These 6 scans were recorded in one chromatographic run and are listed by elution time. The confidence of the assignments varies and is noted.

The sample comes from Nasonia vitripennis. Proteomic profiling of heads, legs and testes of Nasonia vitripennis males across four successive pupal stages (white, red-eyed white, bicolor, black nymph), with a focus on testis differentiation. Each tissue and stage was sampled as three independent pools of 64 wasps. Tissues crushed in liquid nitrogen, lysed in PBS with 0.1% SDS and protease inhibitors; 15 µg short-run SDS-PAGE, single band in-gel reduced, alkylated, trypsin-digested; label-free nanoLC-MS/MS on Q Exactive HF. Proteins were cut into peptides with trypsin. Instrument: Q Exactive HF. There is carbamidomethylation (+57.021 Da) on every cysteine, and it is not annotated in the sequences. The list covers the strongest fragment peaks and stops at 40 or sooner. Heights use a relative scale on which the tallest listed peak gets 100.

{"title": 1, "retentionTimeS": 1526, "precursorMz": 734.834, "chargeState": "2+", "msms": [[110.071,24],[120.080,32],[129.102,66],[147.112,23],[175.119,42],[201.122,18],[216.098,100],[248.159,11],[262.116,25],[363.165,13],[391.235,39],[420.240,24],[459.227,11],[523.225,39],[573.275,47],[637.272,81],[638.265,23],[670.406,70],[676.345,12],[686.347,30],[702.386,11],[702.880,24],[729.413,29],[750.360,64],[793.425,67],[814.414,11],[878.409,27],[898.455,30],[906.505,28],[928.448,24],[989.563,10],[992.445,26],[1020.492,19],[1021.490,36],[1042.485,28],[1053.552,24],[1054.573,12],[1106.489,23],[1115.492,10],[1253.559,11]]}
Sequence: TNFNNQINSNM[Oxidation]R
Chance of being right: 0.99
Elemental formula: C58H93N21O22S | Monoisotopic mass: 1467.6525 Da | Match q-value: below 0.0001
Assignments: 120.080 imm(F), 175.119 y1, 216.098 b2, 363.165 b3, 459.227 y4-CH4SO, 523.225 y4, 573.275 y5-CH4SO, 637.272 y5, 750.360 y6, 814.414 y7-CH4SO, 878.409 y7, 992.445 y8, 1106.489 y9, 1253.559 y10

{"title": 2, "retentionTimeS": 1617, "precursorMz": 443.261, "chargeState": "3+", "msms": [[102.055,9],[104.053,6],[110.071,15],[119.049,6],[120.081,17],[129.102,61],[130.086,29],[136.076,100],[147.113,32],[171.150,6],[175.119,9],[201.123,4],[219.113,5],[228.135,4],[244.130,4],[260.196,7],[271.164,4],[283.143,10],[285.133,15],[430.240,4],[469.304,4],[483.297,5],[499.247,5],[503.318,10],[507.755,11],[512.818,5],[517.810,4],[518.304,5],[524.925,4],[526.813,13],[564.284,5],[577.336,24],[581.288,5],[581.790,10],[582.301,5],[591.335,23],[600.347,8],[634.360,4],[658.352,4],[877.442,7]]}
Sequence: RLDRPLTLSEK
Chance of being right: 0.90
Elemental formula: C57H102N18O18 | Monoisotopic mass: 1326.7619 Da | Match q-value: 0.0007 | Taxon: Nasonia vitripennis
Assignments: 102.055 imm(E), 129.102 y1-H2O, 130.086 y1-NH3, 147.113 y1, 271.164 b4++, 483.297 b8++, 517.810 b9-H2O++, 518.304 b9-NH3++, 526.813 b9++, 577.336 y10-H2O++, 591.335 b10++

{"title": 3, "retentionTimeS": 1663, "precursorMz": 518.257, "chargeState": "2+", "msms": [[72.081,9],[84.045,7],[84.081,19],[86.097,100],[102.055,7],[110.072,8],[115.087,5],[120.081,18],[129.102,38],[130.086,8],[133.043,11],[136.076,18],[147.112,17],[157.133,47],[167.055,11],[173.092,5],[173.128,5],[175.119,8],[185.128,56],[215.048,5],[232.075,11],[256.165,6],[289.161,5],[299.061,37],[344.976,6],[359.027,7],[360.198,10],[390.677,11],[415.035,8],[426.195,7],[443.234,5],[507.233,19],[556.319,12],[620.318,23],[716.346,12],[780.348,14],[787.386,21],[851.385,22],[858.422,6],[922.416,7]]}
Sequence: LAACLM[Oxidation]ANR
Chance of being right: 0.99
Elemental formula: C41H74N14O13S2 | Monoisotopic mass: 1034.5001 Da | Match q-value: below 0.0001 | Taxon: Nasonia vitripennis
Assignments: 86.097 imm(L/I), 133.043 imm(C(cam)), 157.133 a2, 175.119 y1, 185.128 b2, 232.075 internal AC, 256.165 b3, 289.161 y2, 360.198 y3, 390.677 y6++, 426.195 y7++, 443.234 y4-CH4SO, 507.233 y4, 556.319 y5-CH4SO, 620.318 y5, 716.346 y6-CH4SO, 780.348 y6, 787.386 y7-CH4SO, 851.385 y7, 858.422 y8-CH4SO, 922.416 y8

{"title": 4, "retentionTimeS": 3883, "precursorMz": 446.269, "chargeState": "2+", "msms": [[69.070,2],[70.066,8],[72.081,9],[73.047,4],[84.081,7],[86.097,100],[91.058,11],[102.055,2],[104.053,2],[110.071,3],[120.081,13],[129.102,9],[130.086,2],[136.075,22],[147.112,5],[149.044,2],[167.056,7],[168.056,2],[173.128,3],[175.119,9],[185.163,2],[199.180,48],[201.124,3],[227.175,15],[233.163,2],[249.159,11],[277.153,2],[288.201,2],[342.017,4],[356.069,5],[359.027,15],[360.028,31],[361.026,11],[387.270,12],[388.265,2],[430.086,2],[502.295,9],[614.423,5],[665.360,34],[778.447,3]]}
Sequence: LLYDVLR
Chance of being right: 0.99
Elemental formula: C42H70N10O11 | Monoisotopic mass: 890.5226 Da | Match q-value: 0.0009 | Taxon: Nasonia vitripennis
Assignments: 72.081 imm(V), 86.097 imm(L/I), 136.075 imm(Y), 175.119 y1, 199.180 a2, 227.175 b2, 249.159 internal LY-CO, 277.153 internal LY, 288.201 y2, 387.270 y3, 502.295 y4, 665.360 y5, 778.447 y6

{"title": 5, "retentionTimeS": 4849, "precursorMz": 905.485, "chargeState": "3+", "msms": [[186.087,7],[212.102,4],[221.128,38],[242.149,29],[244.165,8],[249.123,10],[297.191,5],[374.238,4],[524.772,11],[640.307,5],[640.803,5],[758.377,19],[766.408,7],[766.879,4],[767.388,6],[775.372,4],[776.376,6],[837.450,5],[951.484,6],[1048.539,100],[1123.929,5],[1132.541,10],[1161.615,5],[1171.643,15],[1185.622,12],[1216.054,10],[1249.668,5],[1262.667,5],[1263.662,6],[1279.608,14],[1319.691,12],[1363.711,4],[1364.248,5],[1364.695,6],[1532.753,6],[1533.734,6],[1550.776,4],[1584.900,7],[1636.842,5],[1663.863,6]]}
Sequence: VAAMPAGFAGEKPFATENTLAIVALPK
Chance of being right: 0.60
Competing matches: another sequence or form, probability 0.40
Assignments: 242.149 b3, 244.165 y2, 1171.643 y23++, 1263.662 y25-H2O++, 1584.900 y15
Apparently also in the isolation window: NASESLRPGGYFIGTIPNAYELVSR (3+, m/z 904.46): 186.087 b2, 758.377 b7, 766.408 y6, 837.450 y7, 951.484 y8, 1048.539 y9, 1132.541 b11, 1262.667 y11, 1279.608 b12, 1319.691 y12

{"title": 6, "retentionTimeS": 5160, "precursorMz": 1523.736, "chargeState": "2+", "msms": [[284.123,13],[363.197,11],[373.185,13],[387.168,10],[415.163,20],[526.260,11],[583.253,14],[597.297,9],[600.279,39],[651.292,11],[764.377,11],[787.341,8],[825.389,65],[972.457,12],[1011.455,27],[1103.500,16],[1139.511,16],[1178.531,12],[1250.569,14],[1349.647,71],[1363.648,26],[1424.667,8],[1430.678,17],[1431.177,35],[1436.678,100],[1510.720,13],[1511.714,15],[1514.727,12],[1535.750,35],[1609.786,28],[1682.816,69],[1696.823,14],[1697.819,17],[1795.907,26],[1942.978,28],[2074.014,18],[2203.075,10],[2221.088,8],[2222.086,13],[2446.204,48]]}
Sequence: GKPEGMPFQMFIFVSPIQGEPMAYTSR picked at isotope +1
Chance of being right: 0.90
Elemental formula: C139H209N33O38S3 | Monoisotopic mass: 3044.4598 Da
Assignments: 284.123 internal PEG, 363.197 y3, 373.185 internal PFQ, 415.163 internal PEGM, 526.260 y4, 583.253 b6-NH3, 597.297 y5, 600.279 b6, 651.292 internal PFQMF, 764.377 internal PFQMFI, 825.389 y7, 972.457 b9, 1011.455 y9, 1103.500 b10, 1139.511 y10, 1250.569 b11, 1349.647 y12, 1363.648 b12, 1430.678 y25++, 1431.177 y25++ iso1, 1436.678 y13, 1510.720 b13, 1511.714 b13 iso1, 1514.727 prec-NH3++, 1535.750 y14, 1609.786 b14, 1682.816 y15, 1696.823 b15, 1697.819 b15 iso1, 1795.907 y16, 1942.978 y17, 2074.014 y18, 2203.075 b20-H2O, 2221.088 b20, 2222.086 b20 iso1, 2446.204 y21